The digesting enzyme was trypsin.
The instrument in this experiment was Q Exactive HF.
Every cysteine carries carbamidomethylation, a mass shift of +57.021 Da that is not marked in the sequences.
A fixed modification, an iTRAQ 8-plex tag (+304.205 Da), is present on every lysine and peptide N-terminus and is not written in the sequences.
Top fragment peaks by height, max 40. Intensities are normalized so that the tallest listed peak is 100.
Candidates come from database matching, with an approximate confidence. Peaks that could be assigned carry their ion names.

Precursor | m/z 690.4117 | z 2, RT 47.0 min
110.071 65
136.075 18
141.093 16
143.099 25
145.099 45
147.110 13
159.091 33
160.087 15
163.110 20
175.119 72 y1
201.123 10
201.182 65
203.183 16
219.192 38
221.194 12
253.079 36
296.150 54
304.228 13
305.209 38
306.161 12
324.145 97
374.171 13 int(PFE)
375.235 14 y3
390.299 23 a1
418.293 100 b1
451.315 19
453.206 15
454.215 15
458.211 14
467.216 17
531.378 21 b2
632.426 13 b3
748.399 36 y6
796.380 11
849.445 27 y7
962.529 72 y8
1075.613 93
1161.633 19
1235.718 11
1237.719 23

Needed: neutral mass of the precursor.
The expression (m/z − 1.00728) × 2 evaluates to 1378.809 Da.

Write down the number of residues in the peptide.
The peptide has 9 residues.

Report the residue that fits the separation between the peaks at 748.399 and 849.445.
Gap of 101.046 observed, consistent with residue mass 101.048 for threonine (T).

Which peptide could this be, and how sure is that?
IITPFETVR [99%]

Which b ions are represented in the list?
b1, b2 and b3.

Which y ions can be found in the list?
y1, y3, y6, y7 and y8.